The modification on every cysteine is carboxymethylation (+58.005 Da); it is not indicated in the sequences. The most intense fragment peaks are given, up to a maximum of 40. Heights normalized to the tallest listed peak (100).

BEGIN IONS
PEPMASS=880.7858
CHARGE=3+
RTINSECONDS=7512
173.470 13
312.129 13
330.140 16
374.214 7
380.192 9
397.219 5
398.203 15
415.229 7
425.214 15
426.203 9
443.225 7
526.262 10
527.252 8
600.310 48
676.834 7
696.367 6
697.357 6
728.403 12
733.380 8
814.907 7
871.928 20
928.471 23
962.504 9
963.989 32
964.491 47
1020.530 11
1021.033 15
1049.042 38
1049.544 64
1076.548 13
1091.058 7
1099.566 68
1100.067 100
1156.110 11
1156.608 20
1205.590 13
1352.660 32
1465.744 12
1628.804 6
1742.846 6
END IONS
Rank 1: GGNTLTGLALNYIFENSFKPEAGAR
ID confidence: 99%
Competing matches: none
Modifications: none | Monoisotopic mass: 2639.3344 Da | Mass error: +0.5 ppm | Backbone bonds with an ion: 16 of 24 | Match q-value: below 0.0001 | Precursor neutral mass: 2639.336 Da
Fragment assignments: 312.129 b4-H2O, 330.140 b4, 374.214 y4, 415.229 a5, 425.214 b5-H2O, 426.203 b5-NH3, 443.225 b5, 526.262 b6-H2O, 527.252 b6-NH3, 600.310 y6, 676.834 y12++, 696.367 b8-H2O, 697.357 b8-NH3, 728.403 y7, 733.380 y13++, 814.907 y14++, 871.928 y15++, 928.471 y16++, 962.504 y9, 963.989 y17++, 964.491 y17++ M+1, 1020.530 y18++, 1021.033 y18++ M+1, 1049.042 y19++, 1049.544 y19++ M+1, 1076.548 y10, 1091.058 y20-NH3++, 1099.566 y20++, 1100.067 y20++ M+1, 1156.110 y21++, 1156.608 y21++ M+1, 1205.590 y11, 1352.660 y12, 1465.744 y13, 1628.804 y14, 1742.846 y15

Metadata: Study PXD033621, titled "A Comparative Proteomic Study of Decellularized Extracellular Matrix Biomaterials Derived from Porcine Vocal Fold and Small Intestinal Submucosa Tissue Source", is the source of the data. The sample was obtained from Sus scrofa. Sample conditions: material: vocal fold; treatment: native (not decellularized). The digestion used trypsin. MS/MS acquired on Orbitrap Fusion.